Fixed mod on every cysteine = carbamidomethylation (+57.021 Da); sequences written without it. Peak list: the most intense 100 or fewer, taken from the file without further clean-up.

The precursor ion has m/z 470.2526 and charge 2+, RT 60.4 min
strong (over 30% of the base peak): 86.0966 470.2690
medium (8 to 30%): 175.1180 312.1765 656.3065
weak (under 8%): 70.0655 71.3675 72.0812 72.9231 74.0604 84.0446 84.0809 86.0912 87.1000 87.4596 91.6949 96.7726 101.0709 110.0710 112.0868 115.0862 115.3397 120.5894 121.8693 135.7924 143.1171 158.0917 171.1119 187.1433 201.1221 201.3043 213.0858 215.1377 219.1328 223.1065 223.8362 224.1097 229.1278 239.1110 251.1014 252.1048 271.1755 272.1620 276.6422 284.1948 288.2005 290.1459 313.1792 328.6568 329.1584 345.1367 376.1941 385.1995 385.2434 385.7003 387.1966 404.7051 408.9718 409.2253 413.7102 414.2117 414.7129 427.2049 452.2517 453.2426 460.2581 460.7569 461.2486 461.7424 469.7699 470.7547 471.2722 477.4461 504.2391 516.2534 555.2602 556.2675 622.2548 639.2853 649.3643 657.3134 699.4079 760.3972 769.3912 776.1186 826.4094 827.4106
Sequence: LGITQDHR (prob. 99%)
Modifications: none
Error: -2.9 ppm
Matched intensity: 49%
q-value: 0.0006
Neutral mass: 938.491 Da
Annotated peaks: 175.1180 is y1, 312.1765 is y2, 427.2049 is y3, 555.2602 is y4, 656.3065 is y5, 328.6568 is y5++, 769.3912 is y6, 385.1995 is y6++, 826.4094 is y7, 413.7102 is y7++, 171.1119 is b2, 284.1948 is b3, 385.2434 is b4, 158.0917 is y1-NH3, 639.2853 is y5-NH3, 376.1941 is y6-H2O++, 404.7051 is y7-H2O++, 143.1171 is a2, 461.2486 is parent-H2O++, 461.7424 is parent-NH3++, 187.1433 is internal IT-CO, 215.1377 is internal IT, 345.1367 is internal TQD, 74.0604 is Imm-T, 84.0446 is Imm-Q-NH3, 86.0966 is Imm-L/I, 101.0709 is Imm-Q, 110.0710 is Imm-H, 112.0868 is Imm-R-NH3, 87.1000 is Imm-L/I isotope, 313.1792 is y2 isotope, 329.1584 is y5++ isotope, 385.7003 is y6++ isotope, 414.2117 is y7++ isotope, 414.7129 is y7++ 2nd isotope, 556.2675 is y4 isotope, 657.3134 is y5 isotope, 827.4106 is y7 isotope

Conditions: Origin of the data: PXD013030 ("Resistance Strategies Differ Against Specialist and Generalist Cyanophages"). The sample: organism: Synechococcus; treatment: cyanophage infection. Digestion protease: trypsin. The instrument was Q Exactive, and the fragmentation method was HCD.